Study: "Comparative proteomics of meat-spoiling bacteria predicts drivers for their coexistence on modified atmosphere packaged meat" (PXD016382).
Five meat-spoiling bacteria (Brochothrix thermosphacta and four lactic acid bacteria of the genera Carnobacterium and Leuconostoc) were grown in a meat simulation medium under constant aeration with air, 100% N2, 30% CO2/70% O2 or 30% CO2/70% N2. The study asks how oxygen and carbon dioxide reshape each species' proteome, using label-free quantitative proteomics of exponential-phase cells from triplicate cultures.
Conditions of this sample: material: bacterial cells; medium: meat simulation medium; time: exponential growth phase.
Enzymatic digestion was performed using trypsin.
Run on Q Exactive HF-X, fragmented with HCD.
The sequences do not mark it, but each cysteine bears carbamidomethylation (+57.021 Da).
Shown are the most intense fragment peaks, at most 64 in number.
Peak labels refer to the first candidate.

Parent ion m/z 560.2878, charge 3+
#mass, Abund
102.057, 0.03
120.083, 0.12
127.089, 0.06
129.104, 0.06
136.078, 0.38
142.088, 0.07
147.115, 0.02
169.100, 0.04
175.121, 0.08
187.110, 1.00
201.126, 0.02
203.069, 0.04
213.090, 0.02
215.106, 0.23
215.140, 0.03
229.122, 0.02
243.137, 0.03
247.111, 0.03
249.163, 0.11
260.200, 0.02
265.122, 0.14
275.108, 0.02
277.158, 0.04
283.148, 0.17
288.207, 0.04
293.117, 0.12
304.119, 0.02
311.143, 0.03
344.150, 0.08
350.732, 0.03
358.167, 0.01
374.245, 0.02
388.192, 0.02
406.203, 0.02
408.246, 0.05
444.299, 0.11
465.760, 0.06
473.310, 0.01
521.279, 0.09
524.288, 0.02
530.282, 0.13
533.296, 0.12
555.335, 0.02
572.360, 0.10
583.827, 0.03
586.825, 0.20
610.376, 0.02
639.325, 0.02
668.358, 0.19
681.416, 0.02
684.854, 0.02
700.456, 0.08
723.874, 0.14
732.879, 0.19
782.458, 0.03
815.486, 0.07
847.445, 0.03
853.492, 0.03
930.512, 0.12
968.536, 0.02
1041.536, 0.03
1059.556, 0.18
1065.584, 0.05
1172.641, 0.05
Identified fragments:
175.121  y1
288.207  y2
444.299  y4
572.360  y5
700.456  y6
350.732  y6(2+)
815.486  y7
408.246  y7(2+)
930.512  y8
465.760  y8(2+)
1059.556  y9
530.282  y9(2+)
1172.641  y10
586.825  y10(2+)
668.358  y11(2+)
732.879  y12(2+)
215.106  b2
344.150  b3
555.335  y5-NH3
521.279  y9-H2O(2+)
723.874  y12-H2O(2+)
187.110  a2
201.126  int. VE-CO
215.140  int. IE-CO
229.122  int. VE
243.137  int. IE
249.163  int. YI-CO
265.122  int. EY-CO
275.108  int. EY-H2O
277.158  int. YI
293.117  int. EY
358.167  int. IED
388.192  int. EYI-H2O
406.203  int. EYI
102.057  imm(E)
136.078  imm(Y)
Candidate: DVEYIEDDKQGVIR
Match confidence: very high
Mods: none
Formula: C72H115N19O27
Theoretical neutral mass: 1677.8210 Da
Precursor error: +12.3 ppm
Share of listed intensity explained: 79%
Bond coverage: 11 of 13
Source protein: Small ribosomal subunit protein uS8 (rpsH, A0A2R7ZUB7)
Protein positions: 48-61
Taxon: Carnobacterium divergens
Apparently also in the isolation window: YFSDTPDATAHVNLK/3 at m/z 560.28, with y1 147.115, y2 260.200, b2 311.143, y3 374.245, y5 610.376, y6 681.416, y7 782.458, y10 1065.584